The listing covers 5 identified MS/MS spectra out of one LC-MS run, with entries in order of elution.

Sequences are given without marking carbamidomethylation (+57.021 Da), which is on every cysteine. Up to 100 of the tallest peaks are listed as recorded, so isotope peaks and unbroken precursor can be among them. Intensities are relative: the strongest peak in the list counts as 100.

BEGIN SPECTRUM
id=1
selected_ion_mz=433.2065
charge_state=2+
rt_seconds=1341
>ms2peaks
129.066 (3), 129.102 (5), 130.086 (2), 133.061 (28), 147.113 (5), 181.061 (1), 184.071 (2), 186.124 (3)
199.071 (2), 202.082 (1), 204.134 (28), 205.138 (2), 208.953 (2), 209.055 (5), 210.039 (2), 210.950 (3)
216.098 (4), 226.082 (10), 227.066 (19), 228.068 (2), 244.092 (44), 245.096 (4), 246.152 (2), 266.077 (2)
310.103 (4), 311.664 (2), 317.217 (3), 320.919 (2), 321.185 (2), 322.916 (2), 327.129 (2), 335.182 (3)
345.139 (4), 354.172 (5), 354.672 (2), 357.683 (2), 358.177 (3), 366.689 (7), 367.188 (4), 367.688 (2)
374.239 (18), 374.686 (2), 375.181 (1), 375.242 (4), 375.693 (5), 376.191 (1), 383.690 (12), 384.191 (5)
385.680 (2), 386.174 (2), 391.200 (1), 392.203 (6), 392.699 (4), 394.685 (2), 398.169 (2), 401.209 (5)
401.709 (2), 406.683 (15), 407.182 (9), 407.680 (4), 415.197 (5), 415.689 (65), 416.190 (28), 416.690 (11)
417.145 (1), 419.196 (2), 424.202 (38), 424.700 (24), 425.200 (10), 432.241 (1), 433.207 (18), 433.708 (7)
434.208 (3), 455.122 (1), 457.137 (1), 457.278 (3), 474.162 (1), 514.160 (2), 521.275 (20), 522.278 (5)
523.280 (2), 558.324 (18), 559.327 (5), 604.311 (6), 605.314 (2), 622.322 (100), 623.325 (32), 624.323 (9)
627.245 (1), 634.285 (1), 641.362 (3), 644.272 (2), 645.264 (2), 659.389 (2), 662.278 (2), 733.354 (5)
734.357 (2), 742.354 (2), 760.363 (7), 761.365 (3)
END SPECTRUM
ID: DQTM(ox)GLGK [99%]
Theoretical neutral mass: 864.4011 Da
Precursor mass error: -3.1 ppm
Backbone bonds with an ion: 7 of 7
Protein match: Advillin (AVIL, O75366)
Species: Homo sapiens
Peak identities: y(1)-H2O = 129.102, y(1)-NH3 = 130.086, y(1) = 147.113, y(2)-H2O = 186.124, y(2) = 204.134, y(2) isotope = 205.138, a(2) = 216.098, b(2)-H2O = 226.082, b(2)-NH3 = 227.066, b(2)-NH3 isotope = 228.068, b(2) = 244.092, b(2) isotope = 245.096, y(6) 2+ = 311.664, y(3) = 317.217, b(3)-H2O = 327.129, b(3) = 345.139, y(7)-H2O 2+ = 366.689, y(7)-H2O 2+ isotope = 367.188, y(7)-H2O 2+ 2nd isotope = 367.688, y(4) = 374.239, y(4) isotope = 375.242, y(7) 2+ = 375.693, y(7) 2+ isotope = 376.191, prec-CH4SO 2+ = 401.209, prec-CH4SO 2+ isotope = 401.709, internal TM(ox)GL = 419.196, prec-H2O 2+ = 424.202, prec-H2O 2+ isotope = 424.700, prec-H2O 2+ 2nd isotope = 425.200, prec 2+ = 433.207, prec 2+ isotope = 433.708, prec 2+ 2nd isotope = 434.208, y(5)-CH4SO = 457.278, b(4)-H2O = 474.162, y(5) = 521.275, y(5) isotope = 522.278, y(5) 2nd isotope = 523.280, y(6)-CH4SO = 558.324, y(6)-CH4SO isotope = 559.327, y(6)-H2O = 604.311, y(6)-H2O isotope = 605.314, y(6) = 622.322, y(6) isotope = 623.325, y(6) 2nd isotope = 624.323, a(6) = 634.285, b(6)-H2O = 644.272, b(6) = 662.278, y(7)-NH3 = 733.354, y(7)-NH3 isotope = 734.357

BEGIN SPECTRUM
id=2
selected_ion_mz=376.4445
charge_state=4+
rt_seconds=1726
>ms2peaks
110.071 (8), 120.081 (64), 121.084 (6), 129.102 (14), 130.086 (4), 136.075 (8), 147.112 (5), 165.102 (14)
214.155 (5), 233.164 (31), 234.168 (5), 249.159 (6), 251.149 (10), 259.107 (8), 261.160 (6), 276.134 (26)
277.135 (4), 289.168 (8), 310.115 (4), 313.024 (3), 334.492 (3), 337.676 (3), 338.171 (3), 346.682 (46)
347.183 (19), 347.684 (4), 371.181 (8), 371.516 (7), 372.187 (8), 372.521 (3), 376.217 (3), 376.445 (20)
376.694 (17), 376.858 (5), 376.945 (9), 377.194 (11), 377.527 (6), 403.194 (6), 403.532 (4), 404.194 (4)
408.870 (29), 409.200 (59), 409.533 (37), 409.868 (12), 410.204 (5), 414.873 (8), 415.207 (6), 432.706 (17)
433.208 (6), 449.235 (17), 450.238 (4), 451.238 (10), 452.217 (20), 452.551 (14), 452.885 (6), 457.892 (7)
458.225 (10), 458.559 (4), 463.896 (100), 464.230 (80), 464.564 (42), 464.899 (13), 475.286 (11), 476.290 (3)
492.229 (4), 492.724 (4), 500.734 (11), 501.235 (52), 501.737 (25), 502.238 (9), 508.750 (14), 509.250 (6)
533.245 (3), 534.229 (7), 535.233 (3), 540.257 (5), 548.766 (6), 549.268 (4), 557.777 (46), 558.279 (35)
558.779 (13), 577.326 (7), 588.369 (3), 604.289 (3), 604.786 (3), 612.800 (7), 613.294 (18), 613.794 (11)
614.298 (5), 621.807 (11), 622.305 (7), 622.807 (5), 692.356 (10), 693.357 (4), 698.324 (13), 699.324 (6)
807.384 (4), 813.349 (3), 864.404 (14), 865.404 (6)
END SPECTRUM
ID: LFQIHGN(deam)DKSNTK [99%]
Theoretical neutral mass: 1501.7525 Da
Precursor mass error: -2.4 ppm
Backbone bonds with an ion: 10 of 12
Protein match: Advillin (AVIL, O75366)
Species: Homo sapiens
Peak identities: immonium H = 110.071, immonium F = 120.081, immonium F isotope = 121.084, y(1)-H2O = 129.102, y(1)-NH3 = 130.086, y(1) = 147.112, a(2) = 233.164, a(2) isotope = 234.168, internal IH = 251.149, b(2) = 261.160, internal FQ = 276.134, internal FQ isotope = 277.135, y(5) 2+ = 289.168, internal HGN(deam) = 310.115, y(9) 3+ = 334.492, y(6)-H2O 2+ = 337.676, y(6)-NH3 2+ = 338.171, y(6) 2+ = 346.682, y(6) 2+ isotope = 347.183, y(6) 2+ 2nd isotope = 347.684, y(10) 3+ = 372.187, y(10) 3+ isotope = 372.521, prec 4+ = 376.445, prec 4+ isotope = 376.694, prec 4+ 2nd isotope = 376.945, prec 4+ 3rd isotope = 377.194, y(11) 3+ = 414.873, y(11) 3+ isotope = 415.207, y(8) 2+ = 432.706, y(8) 2+ isotope = 433.208, y(4) = 449.235, y(4) isotope = 450.238, y(12) 3+ = 463.896, y(12) 3+ isotope = 464.230, y(12) 3+ 2nd isotope = 464.564, y(12) 3+ 3rd isotope = 464.899, y(9)-H2O 2+ = 492.229, y(9)-NH3 2+ = 492.724, y(9) 2+ = 501.235, y(9) 2+ isotope = 501.737, y(9) 2+ 2nd isotope = 502.238, y(10)-H2O 2+ = 548.766, y(10)-H2O 2+ isotope = 549.268, y(10) 2+ = 557.777, y(10) 2+ isotope = 558.279, y(10) 2+ 2nd isotope = 558.779, y(5) = 577.326, y(11)-H2O 2+ = 612.800, y(11)-NH3 2+ = 613.294, y(11)-NH3 2+ isotope = 613.794, y(11)-NH3 2+ 2nd isotope = 614.298, y(11) 2+ = 621.807, y(11) 2+ isotope = 622.305, y(11) 2+ 2nd isotope = 622.807, y(6) = 692.356, y(6) isotope = 693.357, y(7) = 807.384, y(8) = 864.404, y(8) isotope = 865.404

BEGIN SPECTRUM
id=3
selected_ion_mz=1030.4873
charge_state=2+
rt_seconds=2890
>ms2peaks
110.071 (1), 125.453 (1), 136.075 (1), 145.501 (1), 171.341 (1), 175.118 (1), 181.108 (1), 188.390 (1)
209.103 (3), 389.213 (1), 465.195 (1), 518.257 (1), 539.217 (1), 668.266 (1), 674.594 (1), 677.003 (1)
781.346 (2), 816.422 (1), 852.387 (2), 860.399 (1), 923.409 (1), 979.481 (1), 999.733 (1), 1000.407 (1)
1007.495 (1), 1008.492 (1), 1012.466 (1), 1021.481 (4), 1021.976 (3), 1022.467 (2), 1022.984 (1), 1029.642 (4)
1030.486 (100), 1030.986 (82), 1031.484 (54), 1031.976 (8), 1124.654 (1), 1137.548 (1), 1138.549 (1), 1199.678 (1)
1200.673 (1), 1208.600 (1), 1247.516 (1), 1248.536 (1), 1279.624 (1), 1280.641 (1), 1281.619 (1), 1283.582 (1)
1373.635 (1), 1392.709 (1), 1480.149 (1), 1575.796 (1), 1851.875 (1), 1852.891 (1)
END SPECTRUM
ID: HASQDELAASAYQAVEVDR [99%]
Theoretical neutral mass: 2058.9607 Da
Precursor mass error: -0.3 ppm
Backbone bonds with an ion: 11 of 18
Protein match: Advillin (AVIL, O75366)
Species: Homo sapiens
Peak identities: immonium H = 110.071, immonium Y = 136.075, y(1) = 175.118, a(2) = 181.108, b(2) = 209.103, y(3) = 389.213, y(4) = 518.257, b(5) = 539.217, b(6) = 668.266, b(7) = 781.346, y(7) = 816.422, b(8) = 852.387, b(9) = 923.409, y(8) = 979.481, prec-H2O 2+ = 1021.481, prec-H2O 2+ isotope = 1021.976, prec 2+ = 1030.486, prec 2+ isotope = 1030.986, prec 2+ 2nd isotope = 1031.484, y(10) = 1137.548, y(10) isotope = 1138.549, y(11) = 1208.600, y(12) = 1279.624, y(13) = 1392.709, y(17) = 1851.875, y(17) isotope = 1852.891

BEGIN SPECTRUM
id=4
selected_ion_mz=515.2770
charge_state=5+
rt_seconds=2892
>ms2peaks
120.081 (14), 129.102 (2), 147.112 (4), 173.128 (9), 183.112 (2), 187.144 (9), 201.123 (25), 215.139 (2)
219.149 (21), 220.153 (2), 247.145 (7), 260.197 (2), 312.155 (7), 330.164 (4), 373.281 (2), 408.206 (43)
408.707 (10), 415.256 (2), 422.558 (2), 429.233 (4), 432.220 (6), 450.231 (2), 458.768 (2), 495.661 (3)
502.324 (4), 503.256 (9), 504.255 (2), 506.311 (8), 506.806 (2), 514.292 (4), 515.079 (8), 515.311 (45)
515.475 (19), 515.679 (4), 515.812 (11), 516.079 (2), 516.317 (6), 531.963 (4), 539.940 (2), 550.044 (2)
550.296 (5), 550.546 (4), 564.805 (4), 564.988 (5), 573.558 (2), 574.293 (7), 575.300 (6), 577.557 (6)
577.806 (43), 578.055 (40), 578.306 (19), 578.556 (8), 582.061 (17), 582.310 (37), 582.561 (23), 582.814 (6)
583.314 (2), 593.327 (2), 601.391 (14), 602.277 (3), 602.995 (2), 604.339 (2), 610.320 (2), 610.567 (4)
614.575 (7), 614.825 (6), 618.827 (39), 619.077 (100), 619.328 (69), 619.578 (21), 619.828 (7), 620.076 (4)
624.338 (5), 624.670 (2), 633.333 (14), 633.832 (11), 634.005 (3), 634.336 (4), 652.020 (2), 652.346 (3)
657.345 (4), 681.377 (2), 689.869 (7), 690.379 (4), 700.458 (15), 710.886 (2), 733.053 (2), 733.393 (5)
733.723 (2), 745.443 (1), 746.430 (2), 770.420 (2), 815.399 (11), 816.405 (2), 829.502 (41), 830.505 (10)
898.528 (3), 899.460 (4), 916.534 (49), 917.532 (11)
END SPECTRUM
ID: VFQDKFDVTLLHTKPEVAAQER as its M+1 isotope [90%]
Theoretical neutral mass: 2570.3493 Da
Backbone bonds with an ion: 12 of 21
Protein match: Advillin (AVIL, O75366)
Species: Homo sapiens
Peak identities: immonium F = 120.081, a(2) = 219.149, a(2) isotope = 220.153, b(2) = 247.145, y(11) 3+ = 422.558, y(3) = 432.220, y(8) 2+ = 450.231, y(4) = 503.256, y(4) isotope = 504.255, prec 5+ = 515.079, y(10) 2+ = 564.805, y(5) = 574.293, y(5) isotope = 575.300, y(16) 3+ = 602.995, y(11)-H2O 2+ = 624.338, y(11) 2+ = 633.333, y(11) 2+ isotope = 633.832, y(11) 2+ 2nd isotope = 634.336, y(17) 3+ = 652.020, y(12) 2+ = 689.869, y(19) 3+ = 733.053, y(19) 3+ isotope = 733.393, y(19) 3+ 2nd isotope = 733.723, y(13) 2+ = 746.430, y(8) = 899.460

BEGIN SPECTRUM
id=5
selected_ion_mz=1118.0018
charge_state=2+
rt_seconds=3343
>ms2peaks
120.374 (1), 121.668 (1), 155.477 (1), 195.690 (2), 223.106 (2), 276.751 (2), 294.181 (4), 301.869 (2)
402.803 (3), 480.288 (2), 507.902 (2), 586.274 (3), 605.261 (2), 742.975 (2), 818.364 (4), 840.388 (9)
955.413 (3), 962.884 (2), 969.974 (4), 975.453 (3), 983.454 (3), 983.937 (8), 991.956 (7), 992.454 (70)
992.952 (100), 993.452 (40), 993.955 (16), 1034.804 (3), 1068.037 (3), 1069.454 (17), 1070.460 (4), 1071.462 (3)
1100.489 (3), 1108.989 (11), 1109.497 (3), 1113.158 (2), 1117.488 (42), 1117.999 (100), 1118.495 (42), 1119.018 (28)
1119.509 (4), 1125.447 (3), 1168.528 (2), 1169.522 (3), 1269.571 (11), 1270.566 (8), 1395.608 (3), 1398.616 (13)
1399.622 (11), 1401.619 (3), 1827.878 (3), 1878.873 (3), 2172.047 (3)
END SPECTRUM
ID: SYPSSTNVETVNDGAESAMFK as its M+1 isotope [90%]
Theoretical neutral mass: 2232.9845 Da
Backbone bonds with an ion: 8 of 20
Protein match: Advillin (AVIL, O75366)
Species: Homo sapiens
Peak identities: a(2) = 223.106, y(2) = 294.181, b(6)-H2O = 605.261, b(8)-H2O = 818.364, y(8) = 840.388, y(9) = 955.413, y(19)-H2O 2+ = 983.454, y(19)-NH3 2+ = 983.937, y(19) 2+ = 992.454, y(19) 2+ isotope = 992.952, y(19) 2+ 2nd isotope = 993.452, y(19) 2+ 3rd isotope = 993.955, y(10) = 1069.454, y(10) isotope = 1070.460, y(10) 2nd isotope = 1071.462, prec-NH3 2+ = 1108.989, prec-NH3 2+ isotope = 1109.497, prec 2+ = 1117.488, prec 2+ isotope = 1117.999, prec 2+ 2nd isotope = 1118.495, y(11) = 1168.528, y(11) isotope = 1169.522, y(12) = 1269.571, y(12) isotope = 1270.566, y(13) = 1398.616, y(13) isotope = 1399.622

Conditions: Organism(s): Homo sapiens. Digestion of the proteins employed trypsin. MS2 fragmentation method: HCD.